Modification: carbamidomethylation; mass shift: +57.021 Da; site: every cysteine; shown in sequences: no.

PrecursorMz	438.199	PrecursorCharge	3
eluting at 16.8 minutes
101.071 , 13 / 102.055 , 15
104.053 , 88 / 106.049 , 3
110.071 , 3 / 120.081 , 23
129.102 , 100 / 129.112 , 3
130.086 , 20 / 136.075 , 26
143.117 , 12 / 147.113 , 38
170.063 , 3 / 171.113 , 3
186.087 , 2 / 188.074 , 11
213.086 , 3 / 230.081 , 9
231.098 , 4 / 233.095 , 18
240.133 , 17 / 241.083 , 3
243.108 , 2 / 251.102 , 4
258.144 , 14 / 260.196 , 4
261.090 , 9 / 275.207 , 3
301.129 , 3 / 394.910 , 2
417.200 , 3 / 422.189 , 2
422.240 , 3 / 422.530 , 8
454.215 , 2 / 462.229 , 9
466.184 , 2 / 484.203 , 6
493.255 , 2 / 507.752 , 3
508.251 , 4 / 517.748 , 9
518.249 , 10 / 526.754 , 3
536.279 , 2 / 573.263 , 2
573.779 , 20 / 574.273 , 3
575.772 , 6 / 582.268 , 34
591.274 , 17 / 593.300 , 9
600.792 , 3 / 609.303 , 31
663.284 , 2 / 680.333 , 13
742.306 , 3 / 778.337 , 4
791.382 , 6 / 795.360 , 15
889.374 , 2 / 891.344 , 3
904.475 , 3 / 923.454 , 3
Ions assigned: {"y(1)+ +K": 147.113, "y(3)+ +FQ": 422.240, "y(4)+ +N": 536.279, "y(5)+ +G": 593.300, "y(6)+ +S": 680.333, "y(7)+ +N[Deamidated]": 795.360, "y(8)+ +K": 923.454, "y(8)++": 462.229, "y(9)++ +E": 526.754, "y(10)++ +E": 591.274, "b(2)+ +ME": 261.090, "b(8)+": 891.344, "y(1)-H2O+": 129.102, "y(1)-NH3+": 130.086, "y(2)-NH3+": 258.144, "y(7)-NH3+": 778.337, "y(9)-H2O++": 517.748, "y(10)-H2O++": 582.268, "b(4)-NH3++": 251.102, "a(2)+": 233.095, "immonium Q": 101.071, "immonium E": 102.055, "immonium M": 104.053, "immonium F": 120.081, "y(9)-H2O++ M+1": 518.249}
Candidate sequences:
1. MEEKN[Deamidated]SGNFQK (0.99)
Mods: deamidation on N5; Chemical formula: C54H85N15O21S; Calculated monoisotopic mass: 1311.5765 Da; Protein match: ATP-dependent DNA helicase Q1 (RECQL, P46063); Protein's organism: Homo sapiens; Residues whose order the peaks leave open: F9-Q10

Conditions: The sample under study is from Homo sapiens. Experimental condition: material: peripheral blood mononuclear cell nuclear extract; treatment: none (nuclear proteome); extract: nuclear extract, FASP digest; method: label-free, SAX fractionation; fraction: SAX pH 8. The digest was prepared with trypsin. The experiment used HCD for fragmentation.